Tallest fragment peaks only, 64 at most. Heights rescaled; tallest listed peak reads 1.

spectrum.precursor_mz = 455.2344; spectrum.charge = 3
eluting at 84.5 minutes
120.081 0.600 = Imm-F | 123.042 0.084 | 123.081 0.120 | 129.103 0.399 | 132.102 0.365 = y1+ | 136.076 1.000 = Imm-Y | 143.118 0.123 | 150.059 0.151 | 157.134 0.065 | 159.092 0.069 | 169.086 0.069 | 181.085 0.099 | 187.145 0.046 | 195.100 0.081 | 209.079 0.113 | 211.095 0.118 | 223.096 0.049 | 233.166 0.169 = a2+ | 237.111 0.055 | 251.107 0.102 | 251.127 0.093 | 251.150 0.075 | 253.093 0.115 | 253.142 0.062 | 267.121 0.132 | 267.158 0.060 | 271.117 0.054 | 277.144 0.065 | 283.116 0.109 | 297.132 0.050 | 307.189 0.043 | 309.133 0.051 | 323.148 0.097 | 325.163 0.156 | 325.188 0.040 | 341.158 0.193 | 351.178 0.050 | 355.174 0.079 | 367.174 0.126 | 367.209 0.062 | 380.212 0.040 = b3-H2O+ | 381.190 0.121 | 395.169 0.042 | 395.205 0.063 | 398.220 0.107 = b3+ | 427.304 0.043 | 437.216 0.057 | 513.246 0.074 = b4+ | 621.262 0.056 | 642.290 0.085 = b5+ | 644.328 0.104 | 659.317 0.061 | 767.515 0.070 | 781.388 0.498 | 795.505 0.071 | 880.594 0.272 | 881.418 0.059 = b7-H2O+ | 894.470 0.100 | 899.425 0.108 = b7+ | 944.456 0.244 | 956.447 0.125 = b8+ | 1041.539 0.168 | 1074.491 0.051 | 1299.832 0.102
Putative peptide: FLHDEKEGIYI
Conf.: almost certain
Next best: nothing close
Modifications: none
Molecular formula: C64H94N14O19
Precursor mass error: -0.4 ppm
Share of listed intensity explained: 33%
Backbone bonds with an ion: 6 of 10
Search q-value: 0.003
Source protein: T-cell surface protein tactile (CD96, P40200)
Location: 309-319
Organism: Homo sapiens
Neutral mass: 1362.681 Da
Stretches of unproven order: F1-H3, K6-E7, I9-Y10

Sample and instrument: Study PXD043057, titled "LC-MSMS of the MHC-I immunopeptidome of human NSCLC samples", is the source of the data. Derived from Homo sapiens. Experimental condition: material: lung tumor tissue; clinical group: non-small cell lung carcinoma; extract: MHC class I immunoprecipitation (W6/32), eluted peptides. The analysis was done without digesting the sample with a protease. The measurements were made on orbitrap.